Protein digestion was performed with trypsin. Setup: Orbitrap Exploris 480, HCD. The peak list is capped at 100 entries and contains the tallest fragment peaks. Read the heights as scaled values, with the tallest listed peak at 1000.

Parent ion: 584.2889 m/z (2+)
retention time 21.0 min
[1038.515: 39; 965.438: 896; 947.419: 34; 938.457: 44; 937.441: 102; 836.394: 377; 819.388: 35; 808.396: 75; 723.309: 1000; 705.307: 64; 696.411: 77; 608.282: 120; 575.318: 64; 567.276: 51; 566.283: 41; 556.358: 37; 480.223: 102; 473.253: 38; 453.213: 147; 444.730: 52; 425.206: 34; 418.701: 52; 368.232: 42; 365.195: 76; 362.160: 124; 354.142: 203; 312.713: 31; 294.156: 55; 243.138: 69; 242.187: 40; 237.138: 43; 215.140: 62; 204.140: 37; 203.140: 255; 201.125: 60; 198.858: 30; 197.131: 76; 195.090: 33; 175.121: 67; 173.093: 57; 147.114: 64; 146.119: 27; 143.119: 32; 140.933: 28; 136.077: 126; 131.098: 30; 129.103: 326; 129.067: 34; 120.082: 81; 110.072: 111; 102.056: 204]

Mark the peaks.
203.140,y2
195.090,b2
294.156,b3
365.195,b4
480.223,b5
608.282,b6
723.309,b7
362.160,b7++
836.394,b8
418.701,b8++
965.438,b9
947.419,b9-H2O
808.396,a8
937.441,a9
215.140,internal-IE-CO
243.138,internal-IE
102.056,imm E
110.072,imm H

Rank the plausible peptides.
HGVADQDIEIA, probability 99%

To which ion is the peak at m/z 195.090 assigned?
The signal at m/z 195.090 corresponds to b2, namely the first 2 residues (HG), charge 1+.

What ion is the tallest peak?
That's b7 at m/z 723.309, in other words the first 7 residues (HGVADQD), charge 1+.

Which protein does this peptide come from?
6,7-dimethyl-8-ribityllumazine synthase (ribH, A0A6N7IVU4, Desulfofundulus thermobenzoicus), residues 42 to 52 (shared; other genes: 1).